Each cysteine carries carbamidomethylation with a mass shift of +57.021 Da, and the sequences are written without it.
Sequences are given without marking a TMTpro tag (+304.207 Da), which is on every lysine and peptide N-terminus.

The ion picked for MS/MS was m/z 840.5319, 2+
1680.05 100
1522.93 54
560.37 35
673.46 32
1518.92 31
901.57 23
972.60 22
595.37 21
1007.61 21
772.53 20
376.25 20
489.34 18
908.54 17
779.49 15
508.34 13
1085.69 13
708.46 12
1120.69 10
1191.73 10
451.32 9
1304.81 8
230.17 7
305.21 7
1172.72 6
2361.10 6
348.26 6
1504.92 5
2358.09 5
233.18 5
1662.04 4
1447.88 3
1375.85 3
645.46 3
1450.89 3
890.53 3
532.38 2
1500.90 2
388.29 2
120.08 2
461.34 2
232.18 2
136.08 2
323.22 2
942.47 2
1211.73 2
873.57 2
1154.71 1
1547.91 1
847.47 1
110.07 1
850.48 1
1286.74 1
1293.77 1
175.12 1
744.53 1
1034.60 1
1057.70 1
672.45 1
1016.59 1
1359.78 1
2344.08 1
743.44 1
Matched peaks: {"451.32": "y1", "908.54": "y5", "1007.61": "y6", "1120.69": "y7", "1191.73": "y8", "1304.81": "y9", "376.25": "b1", "489.34": "b2", "560.37": "b3", "673.46": "b4", "772.53": "b5", "890.53": "y5-H2O", "1211.73": "b9-H2O", "348.26": "a1", "461.34": "a2", "532.38": "a3", "645.46": "a4", "744.53": "a5", "1680.05": "prec", "305.21": "whole tag"}
Interpretation: ALALVLQESK (prob. 0.40); or LAALVLQESK (prob. 0.35)
These differ by one swap of neighbours.
Observed mass: 1679.049 Da

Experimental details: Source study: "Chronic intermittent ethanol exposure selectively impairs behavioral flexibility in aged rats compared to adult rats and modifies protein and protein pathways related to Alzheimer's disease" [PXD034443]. In terms of species, the sample is from Rattus norvegicus. The sample: material: hippocampus; time: aged (70 weeks old at start); tmt mix: ethanol gavage and water gavage rats; fraction: 22. The peptides result from digestion with trypsin. The experiment used Q Exactive HF as its mass spectrometer.